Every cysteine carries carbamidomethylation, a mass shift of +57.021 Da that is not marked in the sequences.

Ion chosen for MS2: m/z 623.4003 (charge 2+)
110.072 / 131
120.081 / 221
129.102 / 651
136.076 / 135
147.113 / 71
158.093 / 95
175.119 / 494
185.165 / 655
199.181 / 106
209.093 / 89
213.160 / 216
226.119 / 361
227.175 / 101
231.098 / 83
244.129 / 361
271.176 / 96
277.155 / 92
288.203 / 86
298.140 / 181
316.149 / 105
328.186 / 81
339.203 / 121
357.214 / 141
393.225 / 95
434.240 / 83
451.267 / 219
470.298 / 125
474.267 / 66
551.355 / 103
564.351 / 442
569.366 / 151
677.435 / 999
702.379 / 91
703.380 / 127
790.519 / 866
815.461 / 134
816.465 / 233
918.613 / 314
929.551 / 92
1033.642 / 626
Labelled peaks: 175.119 y(1) | 288.203 y(2) | 451.267 y(3) | 564.351 y(4) | 677.435 y(5) | 790.519 y(6) | 918.613 y(7) | 1033.642 y(8) | 213.160 b(2) | 328.186 b(3) | 569.366 b(5) | 158.093 y(1)-NH3 | 271.176 y(2)-NH3 | 434.240 y(3)-NH3 | 551.355 b(5)-H2O | 185.165 a(2) | 199.181 int(LL-CO) | 227.175 int(LL) | 244.129 int(DK) | 277.155 int(LY) | 357.214 int(LDK) | 470.298 int(LDKL) | 136.076 immonium Y
Proposed peptide: VLDKLLLYLR
Posterior probability: 0.99
Also possible: none close
Elemental formula: C60H104N14O14 | Mass error: +0.3 ppm | Share of listed intensity explained: 70% | Backbone bonds with an ion: 8 of 9 | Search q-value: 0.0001 | Species: Homo sapiens | Observed mass: 1244.786 Da | Order not shown by the fragments: V1-L2
Another precursor seems to contribute: DSLIIIDELGR (2+, m/z 622.35): 316.149 b(3) | 474.267 y(4) | 702.379 y(6) | 815.461 y(7)

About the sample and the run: Conditions of this sample: material: SDS-PAGE gel band of immunoprecipitate; treatment: immunoprecipitation with monoclonal antibody; extract: antibody pull-down, in-gel digest. Protein cleavage by trypsin. For these spectra the fragmentation method was HCD.